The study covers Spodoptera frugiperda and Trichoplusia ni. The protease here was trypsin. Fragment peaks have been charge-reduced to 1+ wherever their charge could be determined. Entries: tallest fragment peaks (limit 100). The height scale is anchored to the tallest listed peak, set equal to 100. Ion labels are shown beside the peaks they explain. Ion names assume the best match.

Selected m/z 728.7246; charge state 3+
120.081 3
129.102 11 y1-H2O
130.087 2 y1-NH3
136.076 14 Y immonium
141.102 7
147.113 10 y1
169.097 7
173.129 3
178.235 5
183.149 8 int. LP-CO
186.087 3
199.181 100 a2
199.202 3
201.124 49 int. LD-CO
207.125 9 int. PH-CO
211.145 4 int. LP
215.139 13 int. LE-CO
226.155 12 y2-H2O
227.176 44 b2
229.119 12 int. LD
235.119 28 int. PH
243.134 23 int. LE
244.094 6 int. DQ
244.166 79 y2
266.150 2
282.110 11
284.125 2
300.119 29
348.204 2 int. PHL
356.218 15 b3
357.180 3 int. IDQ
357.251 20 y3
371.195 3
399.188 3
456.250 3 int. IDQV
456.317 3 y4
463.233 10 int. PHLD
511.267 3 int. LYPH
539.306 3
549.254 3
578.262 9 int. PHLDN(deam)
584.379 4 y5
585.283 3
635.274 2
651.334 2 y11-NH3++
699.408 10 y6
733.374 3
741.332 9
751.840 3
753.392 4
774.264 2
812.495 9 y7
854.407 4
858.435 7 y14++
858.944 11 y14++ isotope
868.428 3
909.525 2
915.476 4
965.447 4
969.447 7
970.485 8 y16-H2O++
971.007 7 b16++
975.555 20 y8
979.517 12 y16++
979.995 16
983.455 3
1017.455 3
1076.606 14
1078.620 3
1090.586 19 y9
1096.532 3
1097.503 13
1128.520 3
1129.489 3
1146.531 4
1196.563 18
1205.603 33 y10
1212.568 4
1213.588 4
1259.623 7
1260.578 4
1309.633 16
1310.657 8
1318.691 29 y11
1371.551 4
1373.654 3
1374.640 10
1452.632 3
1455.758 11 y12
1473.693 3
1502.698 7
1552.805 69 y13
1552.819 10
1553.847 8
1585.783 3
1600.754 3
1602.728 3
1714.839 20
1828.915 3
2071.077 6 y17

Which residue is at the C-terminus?
Lysine, i.e. K.

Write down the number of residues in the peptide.
Number of residues: 18.

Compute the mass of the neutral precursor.
That works out to 2183.152 Da: (m/z − 1.00728) × 3.

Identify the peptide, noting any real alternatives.
LLELYPHLDN(deam)YIDQVLPK
Confidence: 99%